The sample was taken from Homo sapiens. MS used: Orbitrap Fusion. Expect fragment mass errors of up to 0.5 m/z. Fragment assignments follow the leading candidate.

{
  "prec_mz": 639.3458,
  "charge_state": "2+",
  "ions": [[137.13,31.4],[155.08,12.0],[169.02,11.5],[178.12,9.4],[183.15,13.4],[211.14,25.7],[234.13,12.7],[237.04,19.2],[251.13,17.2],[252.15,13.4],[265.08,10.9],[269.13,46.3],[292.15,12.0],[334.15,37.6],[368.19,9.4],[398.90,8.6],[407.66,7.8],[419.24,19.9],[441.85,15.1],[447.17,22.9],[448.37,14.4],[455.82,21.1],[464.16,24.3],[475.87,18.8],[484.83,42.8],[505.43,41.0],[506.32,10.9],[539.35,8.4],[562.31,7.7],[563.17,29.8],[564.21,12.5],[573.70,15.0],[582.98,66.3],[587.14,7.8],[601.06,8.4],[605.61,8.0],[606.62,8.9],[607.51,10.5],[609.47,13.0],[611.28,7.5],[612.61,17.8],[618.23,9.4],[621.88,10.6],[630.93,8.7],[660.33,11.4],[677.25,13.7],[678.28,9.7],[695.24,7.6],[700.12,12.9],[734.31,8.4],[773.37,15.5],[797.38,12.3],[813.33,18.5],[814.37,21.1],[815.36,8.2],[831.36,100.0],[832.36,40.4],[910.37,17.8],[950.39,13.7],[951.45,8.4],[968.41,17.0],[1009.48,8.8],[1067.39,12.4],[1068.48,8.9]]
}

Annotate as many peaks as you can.
* 155.08 = y1 +K(+8.01)
* 269.13 = y2 +N
* 368.19 = y3 +V
* 734.31 = y6 +NDH
* 831.36 = y7 +P
* 968.41 = y8 +H
* 484.83 = y8²⁺
* 1067.39 = y9 +V
* 582.98 = y10²⁺ +P
* 211.14 = b2 +IP
* 447.17 = b4 +VH
* 773.37 = b7 +PND
* 910.37 = b8 +H
* 1009.48 = b9 +V
* 562.31 = b10²⁺ +N
* 137.13 = y1-H2O
* 251.13 = y2-H2O
* 813.33 = y7-H2O
* 814.37 = y7-NH3
* 950.39 = y8-H2O
* 292.15 = b3-H2O
* 183.15 = a2
* 419.24 = a4
* 505.43 = b9²⁺ or y4
* 815.36 = y7-NH3+i
* 832.36 = y7+i
* 1068.48 = y9+i

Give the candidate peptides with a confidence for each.
#1 IPVHPNDHVNK(+8.01) - 0.99

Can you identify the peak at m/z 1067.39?
m/z 1067.39 is assigned as y9, that is, the last 9 residues (VHPNDHVNK), charge 1+.

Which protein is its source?
Fumarate hydratase, mitochondrial (FH, P07954), residues 173 to 183.

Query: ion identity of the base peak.
You are looking at y7 at m/z 831.36, which corresponds to the last 7 residues (PNDHVNK), charge 1+.